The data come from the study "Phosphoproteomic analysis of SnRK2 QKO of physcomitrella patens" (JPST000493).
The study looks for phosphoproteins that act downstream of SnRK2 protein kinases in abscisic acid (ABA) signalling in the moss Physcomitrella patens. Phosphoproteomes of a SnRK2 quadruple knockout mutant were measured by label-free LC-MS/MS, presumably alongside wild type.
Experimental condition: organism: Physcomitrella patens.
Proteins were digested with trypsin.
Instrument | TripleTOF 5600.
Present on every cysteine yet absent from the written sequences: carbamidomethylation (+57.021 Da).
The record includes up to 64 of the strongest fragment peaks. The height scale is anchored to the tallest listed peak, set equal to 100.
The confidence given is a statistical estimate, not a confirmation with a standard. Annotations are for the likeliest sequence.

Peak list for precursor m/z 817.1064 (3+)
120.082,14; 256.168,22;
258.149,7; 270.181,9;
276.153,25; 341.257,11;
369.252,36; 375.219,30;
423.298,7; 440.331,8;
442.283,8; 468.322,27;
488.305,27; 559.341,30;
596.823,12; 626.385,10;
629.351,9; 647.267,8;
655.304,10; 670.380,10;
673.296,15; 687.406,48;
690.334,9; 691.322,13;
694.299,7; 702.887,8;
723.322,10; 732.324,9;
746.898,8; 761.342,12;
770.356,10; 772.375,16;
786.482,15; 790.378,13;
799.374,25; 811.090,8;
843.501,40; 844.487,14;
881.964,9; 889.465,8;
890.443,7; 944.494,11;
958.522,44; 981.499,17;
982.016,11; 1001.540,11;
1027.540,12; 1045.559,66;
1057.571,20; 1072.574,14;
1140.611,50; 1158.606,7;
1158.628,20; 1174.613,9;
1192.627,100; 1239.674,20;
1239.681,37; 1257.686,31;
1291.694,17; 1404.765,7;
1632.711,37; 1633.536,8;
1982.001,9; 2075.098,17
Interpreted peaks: y2 +EK at 276.153 | y3 +V at 375.219 | y4 +L at 488.305 | y5 +A at 559.341 | y6 +Q at 687.406 | y7 +V at 786.482 | y8 +G at 843.501 | y9 +D at 958.522 | y10 +S at 1045.559 | y11 +F at 1192.627 | y11 2+ at 596.823 | y12 +V at 1291.694 | y20 at 1982.001 | b3 +VGV at 256.168 | b4 +L at 369.252 | b5 +V at 468.322 | b7 +GT at 626.385 | b11 at 944.494 | b12 +L at 1057.571 | b13 +T at 1158.628 | b14 +V at 1257.686 | b15 +F at 1404.765 | b22 at 2075.098 | y2-H2O at 258.149 | y6-NH3 at 670.380 | y10-H2O at 1027.540 | y11-H2O at 1174.613 | b13-H2O at 1140.611 | b14-H2O at 1239.674 | a4 at 341.257 | internal GVL at 270.181 | Imm-F at 120.082
Matches:
1. VGVLVGTGM[Oxidation]GGLTVFSDGVQALVEK | 99%
Modified residues: oxidation on M9 | Elemental formula: C108H181N27O35S | Bonds covered: 17 of 24